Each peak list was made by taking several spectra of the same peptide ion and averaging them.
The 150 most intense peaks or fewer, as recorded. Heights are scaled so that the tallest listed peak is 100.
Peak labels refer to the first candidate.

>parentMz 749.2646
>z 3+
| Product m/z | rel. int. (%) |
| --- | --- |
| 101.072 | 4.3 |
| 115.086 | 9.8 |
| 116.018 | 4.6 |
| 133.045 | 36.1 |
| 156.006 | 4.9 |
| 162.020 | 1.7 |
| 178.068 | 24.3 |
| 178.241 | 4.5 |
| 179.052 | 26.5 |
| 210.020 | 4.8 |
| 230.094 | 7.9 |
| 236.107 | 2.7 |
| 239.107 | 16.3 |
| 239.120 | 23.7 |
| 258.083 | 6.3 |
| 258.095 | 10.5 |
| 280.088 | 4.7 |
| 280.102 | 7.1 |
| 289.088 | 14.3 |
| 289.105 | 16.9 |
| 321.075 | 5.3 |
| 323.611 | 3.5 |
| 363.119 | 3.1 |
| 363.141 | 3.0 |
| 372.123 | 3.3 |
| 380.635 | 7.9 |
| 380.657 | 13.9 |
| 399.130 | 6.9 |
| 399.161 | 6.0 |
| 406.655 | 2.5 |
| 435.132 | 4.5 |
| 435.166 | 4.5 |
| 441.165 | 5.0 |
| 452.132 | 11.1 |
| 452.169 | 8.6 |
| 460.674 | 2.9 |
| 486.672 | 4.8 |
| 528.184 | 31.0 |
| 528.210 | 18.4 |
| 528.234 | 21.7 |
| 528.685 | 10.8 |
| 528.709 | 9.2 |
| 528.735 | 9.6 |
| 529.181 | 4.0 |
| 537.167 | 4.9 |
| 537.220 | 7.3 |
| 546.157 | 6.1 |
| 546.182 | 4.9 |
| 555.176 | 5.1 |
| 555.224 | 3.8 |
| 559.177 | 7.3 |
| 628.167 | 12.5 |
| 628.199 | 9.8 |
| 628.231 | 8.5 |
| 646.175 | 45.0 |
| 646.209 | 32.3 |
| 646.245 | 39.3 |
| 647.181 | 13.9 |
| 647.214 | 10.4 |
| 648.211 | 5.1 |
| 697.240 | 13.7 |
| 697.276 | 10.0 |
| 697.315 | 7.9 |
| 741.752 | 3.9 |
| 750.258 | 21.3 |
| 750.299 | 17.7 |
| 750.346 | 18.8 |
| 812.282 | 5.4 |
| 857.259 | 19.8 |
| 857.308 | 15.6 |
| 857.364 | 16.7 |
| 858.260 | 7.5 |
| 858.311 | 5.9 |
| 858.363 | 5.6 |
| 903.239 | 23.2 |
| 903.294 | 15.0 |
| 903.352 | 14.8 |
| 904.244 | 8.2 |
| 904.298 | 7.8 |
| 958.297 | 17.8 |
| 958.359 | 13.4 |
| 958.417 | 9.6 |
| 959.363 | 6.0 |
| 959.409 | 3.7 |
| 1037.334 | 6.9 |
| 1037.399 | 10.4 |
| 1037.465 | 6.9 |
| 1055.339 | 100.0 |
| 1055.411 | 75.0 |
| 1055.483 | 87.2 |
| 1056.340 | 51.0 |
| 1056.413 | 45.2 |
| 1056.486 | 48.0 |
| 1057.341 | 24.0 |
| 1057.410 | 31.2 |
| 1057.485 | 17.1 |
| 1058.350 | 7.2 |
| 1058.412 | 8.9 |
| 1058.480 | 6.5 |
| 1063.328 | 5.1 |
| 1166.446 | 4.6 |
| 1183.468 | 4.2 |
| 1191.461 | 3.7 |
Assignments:
imm Q: 101.072
imm C(cam): 133.045
y1: 179.052
b2: 239.120
b4^2: 280.088
y2: 280.102
b5^2: 323.611
y3-H2O: 363.141
y8^2: 528.210
y8^2 M+1: 528.709
int(PC[Carbamidomethyl]C[Carbamidomethyl]Q): 546.182
b4: 559.177
b5-H2O: 628.199
b5: 646.209
b5 M+1: 647.214
b5 M+2: 648.211
y5: 697.276
y6: 857.308
y6 M+1: 858.311
b7: 903.294
b7 M+1: 904.298
y7: 958.359
y7 M+1: 959.363
y8-H2O: 1037.399
y8: 1055.411
y8 M+1: 1056.413
y8 M+2: 1057.410
y8 M+3: 1058.412
b8: 1063.328
y9-NH3: 1166.446
y9: 1183.468
Putative peptide: THC[Carbamidomethyl]C[Carbamidomethyl]SPC[Carbamidomethyl]C[Carbamidomethyl]QPTC[Carbamidomethyl]C[Carbamidomethyl]RTTC[Carbamidomethyl], very high, 99%
Chemical formula: C81H132N30O31S7
Monoisotopic mass: 2244.7720 Da
Bonds covered: 11 of 16
Order taken from the database: T1-H2, P6-C7, C13-T15

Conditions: In terms of species, the sample is from Homo sapiens. MS/MS fragmentation: HCD.